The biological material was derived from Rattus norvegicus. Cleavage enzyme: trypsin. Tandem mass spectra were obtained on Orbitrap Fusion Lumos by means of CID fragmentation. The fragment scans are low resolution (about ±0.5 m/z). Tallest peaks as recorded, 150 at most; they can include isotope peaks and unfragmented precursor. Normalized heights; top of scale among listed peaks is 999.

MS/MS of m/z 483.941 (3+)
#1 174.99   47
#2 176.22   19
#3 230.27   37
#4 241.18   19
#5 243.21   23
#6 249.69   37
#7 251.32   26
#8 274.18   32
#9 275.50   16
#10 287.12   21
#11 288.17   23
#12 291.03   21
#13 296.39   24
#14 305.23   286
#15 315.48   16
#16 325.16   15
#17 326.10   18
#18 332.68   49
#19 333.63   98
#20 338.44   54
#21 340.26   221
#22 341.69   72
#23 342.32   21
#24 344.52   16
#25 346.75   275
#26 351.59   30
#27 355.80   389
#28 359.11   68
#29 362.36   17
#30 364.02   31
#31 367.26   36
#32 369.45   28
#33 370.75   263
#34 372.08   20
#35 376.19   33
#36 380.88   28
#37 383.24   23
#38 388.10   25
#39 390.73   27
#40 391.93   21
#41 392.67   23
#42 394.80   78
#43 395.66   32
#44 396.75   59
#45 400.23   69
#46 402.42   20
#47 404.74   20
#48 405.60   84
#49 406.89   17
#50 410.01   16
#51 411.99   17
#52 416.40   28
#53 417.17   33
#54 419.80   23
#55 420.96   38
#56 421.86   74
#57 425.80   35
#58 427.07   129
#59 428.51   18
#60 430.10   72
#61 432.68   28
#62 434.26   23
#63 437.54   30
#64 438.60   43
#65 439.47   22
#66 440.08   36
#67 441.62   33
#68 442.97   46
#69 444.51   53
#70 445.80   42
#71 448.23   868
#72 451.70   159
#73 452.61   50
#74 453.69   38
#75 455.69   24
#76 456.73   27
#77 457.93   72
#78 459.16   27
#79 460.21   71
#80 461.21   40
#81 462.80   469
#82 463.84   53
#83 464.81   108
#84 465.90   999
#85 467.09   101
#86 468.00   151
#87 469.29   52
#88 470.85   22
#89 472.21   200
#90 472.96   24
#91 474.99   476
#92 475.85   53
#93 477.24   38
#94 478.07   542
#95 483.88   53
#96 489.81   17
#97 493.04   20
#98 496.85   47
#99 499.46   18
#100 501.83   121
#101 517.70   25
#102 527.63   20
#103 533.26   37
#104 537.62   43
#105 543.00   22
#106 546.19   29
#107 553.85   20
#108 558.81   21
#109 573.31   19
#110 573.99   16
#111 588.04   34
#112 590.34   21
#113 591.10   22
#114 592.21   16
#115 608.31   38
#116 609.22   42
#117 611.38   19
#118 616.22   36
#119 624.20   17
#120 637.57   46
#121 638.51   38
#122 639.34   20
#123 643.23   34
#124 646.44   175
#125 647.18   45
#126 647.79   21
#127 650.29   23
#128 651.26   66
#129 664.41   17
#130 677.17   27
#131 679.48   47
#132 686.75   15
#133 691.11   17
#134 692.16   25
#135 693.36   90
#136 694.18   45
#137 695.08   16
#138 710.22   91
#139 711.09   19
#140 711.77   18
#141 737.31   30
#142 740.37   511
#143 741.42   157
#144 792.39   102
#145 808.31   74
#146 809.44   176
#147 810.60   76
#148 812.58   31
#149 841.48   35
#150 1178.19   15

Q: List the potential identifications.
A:
#1 (+229.16)-HNQTPGQVALR 95%

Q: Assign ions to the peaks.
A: 288.17 -> y2, 305.23 -> b3(2+), 355.80 -> b4(2+), 367.26 -> b1, 370.75 -> y7(2+), 478.07 -> precursor-18(3+), 693.36 -> b4-17, 694.18 -> b4-17 iso1, 710.22 -> b4, 711.09 -> b4 iso1, 740.37 -> y7, 741.42 -> y7 iso1, 841.48 -> y8

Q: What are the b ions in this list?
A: b1, b3 and b4.